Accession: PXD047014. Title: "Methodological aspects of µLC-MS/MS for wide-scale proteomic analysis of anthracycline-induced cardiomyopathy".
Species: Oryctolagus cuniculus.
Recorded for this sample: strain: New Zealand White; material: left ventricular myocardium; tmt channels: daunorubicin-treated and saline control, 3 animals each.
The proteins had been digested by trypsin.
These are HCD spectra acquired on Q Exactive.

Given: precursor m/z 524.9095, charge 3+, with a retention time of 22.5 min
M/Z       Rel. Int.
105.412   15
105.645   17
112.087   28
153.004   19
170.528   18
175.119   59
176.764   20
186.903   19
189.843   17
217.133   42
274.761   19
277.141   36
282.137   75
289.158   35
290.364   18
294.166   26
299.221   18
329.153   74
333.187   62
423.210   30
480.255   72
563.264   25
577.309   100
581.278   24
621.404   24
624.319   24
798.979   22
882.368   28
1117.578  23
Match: RHEASADDNPFGTR [99%]
Modified residues: none
Calculated monoisotopic mass: 1571.7077 Da
Share of listed intensity explained: 61%
Bond coverage: 8 of 13
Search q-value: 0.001
Protein match: PPFIA binding protein 1 (PPFIBP1, A0A5F9DSP9)
Position in protein: 556-569
Taxon: Oryctolagus cuniculus
Order taken from the database: R1-H2, A4-S5, A6-D8, G12-T13
Annotation:
112.09 → imm(R-NH3)
175.12 → y1
277.14 → b2-NH3
282.14 → b5-H2O++
289.16 → y5++
294.17 → b2
333.19 → y3
423.21 → b3
480.26 → y4
563.26 → b5-H2O
577.31 → y5
581.28 → b5
882.37 → b8